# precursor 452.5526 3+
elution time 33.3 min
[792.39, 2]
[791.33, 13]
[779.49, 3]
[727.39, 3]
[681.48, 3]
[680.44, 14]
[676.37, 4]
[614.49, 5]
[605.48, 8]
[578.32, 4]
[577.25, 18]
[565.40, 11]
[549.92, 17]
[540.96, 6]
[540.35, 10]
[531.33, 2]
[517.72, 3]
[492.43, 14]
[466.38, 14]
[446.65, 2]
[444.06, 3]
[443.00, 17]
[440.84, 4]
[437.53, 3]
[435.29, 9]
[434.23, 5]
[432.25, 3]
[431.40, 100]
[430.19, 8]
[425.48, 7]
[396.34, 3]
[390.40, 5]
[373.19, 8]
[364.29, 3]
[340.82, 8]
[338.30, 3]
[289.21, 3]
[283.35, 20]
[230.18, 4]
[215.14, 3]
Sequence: (pyro)-QFNGM(ox)VDVYRK (0.99)
Modified residues: cyclisation to pyroglutamate on the N-terminus and oxidation on M5
Formula: C60H90N16O18S
Error: +1.5 ppm
Bonds covered: 7 of 10
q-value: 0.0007
Residues whose order the peaks leave open: Q1-N3, Y9-R10
Annotated peaks: y4++ = 283.35, b5++ = 289.21, y5++ = 340.82, b3+ = 373.19, y6++ = 390.40, b7++ = 396.34, b4+ = 430.19, y3+ = 466.38, y8++ = 492.43, y9-H2O++ = 540.35, y4+ = 565.40, b5+ = 577.25, b5+ iso1 = 578.32, b10++ = 605.48, b6+ = 676.37, y5+ = 680.44, y5+ iso1 = 681.48, y6+ = 779.49, b7+ = 791.33, b7+ iso1 = 792.39

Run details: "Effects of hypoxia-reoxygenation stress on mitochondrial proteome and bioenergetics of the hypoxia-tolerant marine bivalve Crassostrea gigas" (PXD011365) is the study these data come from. Biological source: Magallana gigas. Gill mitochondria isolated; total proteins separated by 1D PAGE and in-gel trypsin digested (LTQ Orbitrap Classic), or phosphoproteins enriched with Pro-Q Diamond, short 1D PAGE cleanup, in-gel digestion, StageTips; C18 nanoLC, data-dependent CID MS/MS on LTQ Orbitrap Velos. Recorded for this sample: material: gill mitochondria. Protease for the digest: trypsin. For these spectra the fragmentation method was CID. Fragment masses are of low resolution, good to about 0.5 m/z.